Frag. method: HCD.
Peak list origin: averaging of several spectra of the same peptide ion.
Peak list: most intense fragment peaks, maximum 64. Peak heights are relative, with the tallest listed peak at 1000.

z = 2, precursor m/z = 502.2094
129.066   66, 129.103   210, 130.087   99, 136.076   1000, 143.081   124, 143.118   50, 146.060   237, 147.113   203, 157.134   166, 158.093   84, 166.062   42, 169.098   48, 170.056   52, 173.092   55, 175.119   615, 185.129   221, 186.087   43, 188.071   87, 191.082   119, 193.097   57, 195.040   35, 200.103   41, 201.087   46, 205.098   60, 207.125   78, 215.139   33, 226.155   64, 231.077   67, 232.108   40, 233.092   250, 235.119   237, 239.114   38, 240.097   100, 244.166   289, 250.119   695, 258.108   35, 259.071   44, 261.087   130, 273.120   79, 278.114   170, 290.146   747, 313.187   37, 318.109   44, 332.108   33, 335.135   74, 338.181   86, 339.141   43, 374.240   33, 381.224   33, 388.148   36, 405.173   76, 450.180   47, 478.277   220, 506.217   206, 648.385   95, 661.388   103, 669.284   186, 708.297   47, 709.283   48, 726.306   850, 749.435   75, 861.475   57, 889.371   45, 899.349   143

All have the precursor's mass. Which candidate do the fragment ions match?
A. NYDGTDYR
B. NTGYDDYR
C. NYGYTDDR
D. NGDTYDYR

Option C: NYGYTDDR. For the b and y ions, the match counts are 5 for A, 4 for B, 9 for C and 4 for D.

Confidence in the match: confident
Fragment ions: {"y1": 175.119, "y2": 290.146, "y3": 405.173, "y4": 506.217, "y5": 669.284, "y6": 726.306, "y7": 889.371, "b2": 278.114, "b3": 335.135, "y1-NH3": 158.093, "y2-NH3": 273.120, "y3-NH3": 388.148, "y6-H2O": 708.297, "y6-NH3": 709.283, "b2-NH3": 261.087, "b3-NH3": 318.109, "a2": 250.119, "TDD internal": 332.108, "immonium Y": 136.076}